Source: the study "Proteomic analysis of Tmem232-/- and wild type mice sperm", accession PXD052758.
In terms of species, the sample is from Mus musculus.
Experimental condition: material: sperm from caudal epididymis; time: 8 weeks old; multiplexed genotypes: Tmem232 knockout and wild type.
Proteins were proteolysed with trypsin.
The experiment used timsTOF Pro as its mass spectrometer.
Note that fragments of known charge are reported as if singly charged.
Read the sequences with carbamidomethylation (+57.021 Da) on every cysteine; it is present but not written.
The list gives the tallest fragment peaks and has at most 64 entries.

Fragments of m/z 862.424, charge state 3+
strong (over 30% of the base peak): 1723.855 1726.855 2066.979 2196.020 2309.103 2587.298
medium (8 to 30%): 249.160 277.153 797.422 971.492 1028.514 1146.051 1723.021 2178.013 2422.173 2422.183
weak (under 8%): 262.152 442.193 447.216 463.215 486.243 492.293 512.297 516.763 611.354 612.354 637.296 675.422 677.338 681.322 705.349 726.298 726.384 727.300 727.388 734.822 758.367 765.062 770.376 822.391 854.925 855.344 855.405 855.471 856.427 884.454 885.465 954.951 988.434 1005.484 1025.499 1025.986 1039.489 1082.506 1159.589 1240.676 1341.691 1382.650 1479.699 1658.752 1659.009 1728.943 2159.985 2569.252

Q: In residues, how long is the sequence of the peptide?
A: 24 residues in total.

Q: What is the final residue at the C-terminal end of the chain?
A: Arginine (R)

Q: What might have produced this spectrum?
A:
- YLLEGTAETHELAEGSSADVLHSR (99%)

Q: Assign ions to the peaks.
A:
249.16 a2
262.15 y2
277.15 b2
486.24 y9++
512.30 y4
611.35 y5
677.34 b6
726.38 y6
770.38 b14-H2O++
797.42 y7
854.93 y16++
856.43 precursor-H2O+++
884.45 y8
954.95 y18++
971.49 y9
1005.48 y19++
1028.51 y10
1146.05 y22-H2O++
1341.69 y13
2066.98 y20
2178.01 y21-H2O
2196.02 y21
2309.10 y22
2422.18 y23

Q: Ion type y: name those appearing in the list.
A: y2, y4, y5, y6, y7, y8, y9, y10, y13, y16, y18, y19, y20, y21, y22 and y23.

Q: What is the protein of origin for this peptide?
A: Intermembrane lipid transfer protein VPS13C (Vps13c, Q8BX70), residues 2677 to 2700.

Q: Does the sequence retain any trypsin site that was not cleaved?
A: No missed cleavages.